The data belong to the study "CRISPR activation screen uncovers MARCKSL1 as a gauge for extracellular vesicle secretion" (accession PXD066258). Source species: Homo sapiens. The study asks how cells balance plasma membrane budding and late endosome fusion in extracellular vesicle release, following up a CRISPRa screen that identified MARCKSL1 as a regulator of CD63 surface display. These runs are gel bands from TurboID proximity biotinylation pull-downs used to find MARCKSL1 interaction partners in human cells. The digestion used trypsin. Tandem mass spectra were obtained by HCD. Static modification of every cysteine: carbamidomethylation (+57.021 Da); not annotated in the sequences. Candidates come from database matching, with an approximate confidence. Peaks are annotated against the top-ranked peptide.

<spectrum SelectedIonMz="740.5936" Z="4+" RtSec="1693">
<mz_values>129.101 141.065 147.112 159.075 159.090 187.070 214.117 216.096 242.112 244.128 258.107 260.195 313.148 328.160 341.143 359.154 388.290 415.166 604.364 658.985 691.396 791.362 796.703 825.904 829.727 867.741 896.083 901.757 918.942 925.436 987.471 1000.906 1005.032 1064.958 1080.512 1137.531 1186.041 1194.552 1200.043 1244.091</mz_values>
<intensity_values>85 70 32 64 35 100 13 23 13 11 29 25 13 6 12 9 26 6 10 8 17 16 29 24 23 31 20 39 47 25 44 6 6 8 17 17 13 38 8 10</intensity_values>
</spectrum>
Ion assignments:
147.11: y1
260.20: y2
388.29: y3
604.36: y5
691.40: y6
825.90: y14++
918.94: y15++
987.47: y16++
1080.51: y17++
1137.53: y18++
1194.55: y19++
796.70: y19+++
1244.09: y20++
829.73: y20+++
867.74: y21+++
187.07: b2
258.11: b3
359.15: b4
129.10: y1-H2O
1186.04: y19-NH3++
341.14: b4-H2O
159.08: a2
214.12: int NV
216.10: int TN
244.13: int DK
328.16: int NVN
159.09: W immonium
Candidate: ADATNVNNWHWTERDASNWSTDKLK
Confidence: 0.99
Monoisotopic mass: 2958.3645 Da
Explained intensity: 77%
Taxon: Homo sapiens
Measured neutral mass: 2958.345 Da
Order not shown by the fragments: A1-D2, T12-W19, T21-D22